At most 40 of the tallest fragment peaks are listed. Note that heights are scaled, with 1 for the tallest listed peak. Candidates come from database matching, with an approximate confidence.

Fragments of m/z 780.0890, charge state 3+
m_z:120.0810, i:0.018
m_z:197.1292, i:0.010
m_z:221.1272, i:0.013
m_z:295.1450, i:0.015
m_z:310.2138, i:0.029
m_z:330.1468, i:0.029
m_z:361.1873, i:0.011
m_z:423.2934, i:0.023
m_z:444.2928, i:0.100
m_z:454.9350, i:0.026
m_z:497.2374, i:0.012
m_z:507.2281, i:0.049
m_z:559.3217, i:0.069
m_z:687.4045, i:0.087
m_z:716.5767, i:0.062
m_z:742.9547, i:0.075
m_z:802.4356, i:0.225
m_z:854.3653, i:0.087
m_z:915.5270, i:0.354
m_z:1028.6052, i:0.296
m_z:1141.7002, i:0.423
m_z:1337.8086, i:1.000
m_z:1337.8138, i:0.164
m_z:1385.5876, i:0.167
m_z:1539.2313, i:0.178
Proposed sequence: MPTFFETFPVLLLDKDGIVR
Chance of being right: 99%
PTMs: none
Molecular formula: C111H172N24O29S
Error: +0.4 ppm
Backbone bonds with an ion: 10 of 19
Ions assigned:
imm(F) 120.0810
int. PV 197.1292
int. FF 295.1450
int. PVL 310.2138
b3 330.1468
int. PVLL 423.2934
y4 444.2928
y5 559.3217
y6 687.4045
y13(2+) 742.9547
y7 802.4356
b7 854.3653
y8 915.5270
y9 1028.6052
y10 1141.7002
y12 1337.8138

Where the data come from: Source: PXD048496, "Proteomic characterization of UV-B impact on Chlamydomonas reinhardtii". Biological source: Chlamydomonas reinhardtii. Cells disrupted with glass beads; membrane-enriched pellet solubilized in SDS/Laemmli, stacked in NuPAGE gel, in-gel trypsin digestion; nanoLC-MS/MS on a C18 column with 120-min gradient, Q Exactive HF, label-free. Protein cleavage by trypsin. The mass spectrometer was Q Exactive HF.